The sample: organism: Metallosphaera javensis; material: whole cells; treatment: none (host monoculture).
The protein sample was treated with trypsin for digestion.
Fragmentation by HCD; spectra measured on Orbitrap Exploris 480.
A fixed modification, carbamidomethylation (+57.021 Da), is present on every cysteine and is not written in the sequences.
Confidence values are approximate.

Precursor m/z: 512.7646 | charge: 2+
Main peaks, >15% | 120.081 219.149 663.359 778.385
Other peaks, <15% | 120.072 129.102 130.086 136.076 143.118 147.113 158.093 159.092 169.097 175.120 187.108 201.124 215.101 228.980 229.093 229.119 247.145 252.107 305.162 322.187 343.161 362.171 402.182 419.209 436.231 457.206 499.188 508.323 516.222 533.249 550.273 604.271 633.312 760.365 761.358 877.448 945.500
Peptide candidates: {"FVDINNFR": "very high"}
Modifications: none
Formula: C47H69N13O13
Monoisotopic mass: 1023.5138 Da
Explained intensity: 91%
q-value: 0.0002
Precursor neutral mass: 1023.515 Da
Fragment ions:
120.081 → imm(F)
158.093 → y1-NH3
175.120 → y1
187.108 → int. VD-CO
201.124 → int. DI-CO
215.101 → int. VD
219.149 → a2
229.093 → int. NN
229.119 → int. DI
247.145 → b2
305.162 → y2-NH3
322.187 → y2
343.161 → int. DIN
362.171 → b3
436.231 → y3
457.206 → int. DINN
533.249 → y4-NH3
550.273 → y4
663.359 → y5
761.358 → y6-NH3
778.385 → y6
877.448 → y7